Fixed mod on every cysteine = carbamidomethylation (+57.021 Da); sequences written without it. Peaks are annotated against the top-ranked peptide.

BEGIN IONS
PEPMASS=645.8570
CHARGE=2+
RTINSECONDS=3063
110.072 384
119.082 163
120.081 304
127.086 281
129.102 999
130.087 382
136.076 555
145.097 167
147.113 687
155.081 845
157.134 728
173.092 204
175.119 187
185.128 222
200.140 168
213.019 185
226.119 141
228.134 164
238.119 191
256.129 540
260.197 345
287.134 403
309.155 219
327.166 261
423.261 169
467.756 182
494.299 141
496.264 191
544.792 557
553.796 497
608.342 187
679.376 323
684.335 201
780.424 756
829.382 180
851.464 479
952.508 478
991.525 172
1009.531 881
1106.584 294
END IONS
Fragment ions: 127.086 internal PG-CO, 129.102 y_1-H2O, 130.087 y_1-NH3, 136.076 Imm-Y, 145.097 internal TA-CO, 147.113 y_1, 155.081 internal PG, 157.134 a_2, 173.092 internal TA, 185.128 b_2, 238.119 internal PGT-H2O, 256.129 internal PGT, 260.197 y_2, 287.134 internal TAN, 327.166 internal PGTA, 423.261 y_3, 467.756 y_9-H2O++, 494.299 y_4, 496.264 y_10-H2O++, 544.792 y_11-H2O++, 553.796 y_11++, 608.342 y_5, 679.376 y_6, 780.424 y_7, 851.464 y_8, 952.508 y_9, 991.525 y_10-H2O, 1009.531 y_10, 1106.584 y_11
Top hit: ALPGTATANAYIK
Estimated probability: 0.99
Modifications: none; Chemical formula: C58H95N15O18; Cleavages seen: 11 of 12; Organism: Dreissena polymorpha; Observed mass: 1289.699 Da

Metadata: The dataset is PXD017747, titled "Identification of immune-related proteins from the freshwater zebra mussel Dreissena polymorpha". Species: Dreissena polymorpha. The proteins underwent trypsin digestion. Spectra were acquired on Q Exactive HF.